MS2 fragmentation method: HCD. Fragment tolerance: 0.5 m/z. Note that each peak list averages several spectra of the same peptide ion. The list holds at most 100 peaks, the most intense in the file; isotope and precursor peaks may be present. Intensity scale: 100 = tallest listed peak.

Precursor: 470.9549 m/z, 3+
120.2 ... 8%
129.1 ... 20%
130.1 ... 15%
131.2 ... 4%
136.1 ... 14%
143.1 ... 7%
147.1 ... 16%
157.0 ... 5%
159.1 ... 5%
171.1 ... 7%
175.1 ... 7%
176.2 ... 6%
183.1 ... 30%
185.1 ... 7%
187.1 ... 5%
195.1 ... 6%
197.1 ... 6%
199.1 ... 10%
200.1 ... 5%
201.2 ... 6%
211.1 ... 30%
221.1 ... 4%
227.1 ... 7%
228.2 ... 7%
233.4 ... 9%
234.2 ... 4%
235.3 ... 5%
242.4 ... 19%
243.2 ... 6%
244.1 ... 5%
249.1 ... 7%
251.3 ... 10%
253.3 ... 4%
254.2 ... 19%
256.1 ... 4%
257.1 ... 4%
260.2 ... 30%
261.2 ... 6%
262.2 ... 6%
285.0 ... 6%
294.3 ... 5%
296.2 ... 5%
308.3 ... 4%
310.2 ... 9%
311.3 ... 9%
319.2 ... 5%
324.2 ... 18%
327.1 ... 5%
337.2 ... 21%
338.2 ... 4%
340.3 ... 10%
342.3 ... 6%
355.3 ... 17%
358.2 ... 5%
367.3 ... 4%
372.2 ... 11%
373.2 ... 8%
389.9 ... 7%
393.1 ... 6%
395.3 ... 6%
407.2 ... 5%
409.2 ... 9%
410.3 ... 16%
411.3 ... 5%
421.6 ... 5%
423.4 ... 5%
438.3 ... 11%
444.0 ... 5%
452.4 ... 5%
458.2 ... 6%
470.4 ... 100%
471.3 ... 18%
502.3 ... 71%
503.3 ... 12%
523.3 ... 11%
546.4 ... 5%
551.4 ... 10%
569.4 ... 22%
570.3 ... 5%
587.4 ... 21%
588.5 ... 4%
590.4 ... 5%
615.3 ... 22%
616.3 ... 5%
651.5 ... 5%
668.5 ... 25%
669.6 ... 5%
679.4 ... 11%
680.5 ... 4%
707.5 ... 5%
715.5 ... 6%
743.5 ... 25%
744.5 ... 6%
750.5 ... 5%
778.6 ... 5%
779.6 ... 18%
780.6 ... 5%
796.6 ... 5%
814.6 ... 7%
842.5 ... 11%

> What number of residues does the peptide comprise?
Peptide length = 12 residues.

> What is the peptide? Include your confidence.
{"RPTM(+15.99)LQVVPLLK": "99%"}

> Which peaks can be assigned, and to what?
129.1 is a1 or y1-H2O; 147.1 is y1; 254.2 is b2; 260.2 is y2; 337.2 is b3-H2O; 355.3 is b3; 372.2 is b6^2; 452.4 is y4-H2O; 502.3 is b4; 503.3 is b4 isotope; 551.4 is y5-H2O; 569.4 is y5; 570.3 is y5 isotope; 587.4 is a5; 615.3 is b5; 616.3 is b5 isotope; 668.5 is y6; 669.6 is y6 isotope; 743.5 is b6; 744.5 is b6 isotope; 779.6 is y7-NH3; 780.6 is y7-NH3 isotope; 796.6 is y7; 842.5 is b7

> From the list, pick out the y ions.
y1, y2, y5, y6 and y7.

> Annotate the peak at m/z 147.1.
Ion: y1. m/z: 147.1. Corresponds to the last residue (K), charge 1+.

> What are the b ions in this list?
b2, b3, b4, b5, b6 and b7.